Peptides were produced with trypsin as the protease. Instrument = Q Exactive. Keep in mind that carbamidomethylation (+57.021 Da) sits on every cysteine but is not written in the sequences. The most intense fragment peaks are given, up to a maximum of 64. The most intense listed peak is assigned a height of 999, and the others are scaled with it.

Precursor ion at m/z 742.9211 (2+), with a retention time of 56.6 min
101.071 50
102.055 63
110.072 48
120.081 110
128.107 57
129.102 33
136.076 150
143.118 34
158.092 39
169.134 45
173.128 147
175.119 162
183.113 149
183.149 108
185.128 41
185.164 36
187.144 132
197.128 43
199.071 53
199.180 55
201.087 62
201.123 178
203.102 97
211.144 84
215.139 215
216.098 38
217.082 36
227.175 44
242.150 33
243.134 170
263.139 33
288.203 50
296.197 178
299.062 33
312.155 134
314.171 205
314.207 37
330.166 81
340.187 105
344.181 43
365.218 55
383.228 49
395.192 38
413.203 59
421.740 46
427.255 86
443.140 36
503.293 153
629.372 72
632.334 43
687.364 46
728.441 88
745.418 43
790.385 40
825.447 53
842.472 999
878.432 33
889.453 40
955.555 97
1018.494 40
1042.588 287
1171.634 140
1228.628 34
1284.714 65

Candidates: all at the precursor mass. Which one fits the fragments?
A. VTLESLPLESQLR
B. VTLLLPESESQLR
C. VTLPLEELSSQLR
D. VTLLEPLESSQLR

A
Matching b and y ions: 13 for A, 8 for B, 7 for C and 7 for D.

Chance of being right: 0.99
Assigned peaks: y7 842.472, y9 1042.588, TL internal 215.139, b2 201.123, b3-H2O 296.197, LE internal 243.134, y1 175.119, y4 503.293, b2-H2O 183.113, a2 173.128, y10 1171.634, LES-H2O internal 312.155, TL-CO internal 187.144, LP-CO internal 183.149, PLE internal 340.187, y8 955.555, LP internal 211.144, LES internal 330.166, y11 1284.714, immonium E 102.055, y7-NH3 825.447, ES-H2O internal 199.071, y2 288.203, immonium Q 101.071, y7++ 421.740, y5 632.334, TL-H2O internal 197.128, TLE internal 344.181, y6 745.418, y1-NH3 158.092, SQ internal 216.098, b3 314.207, ES internal 217.082, QL internal 242.150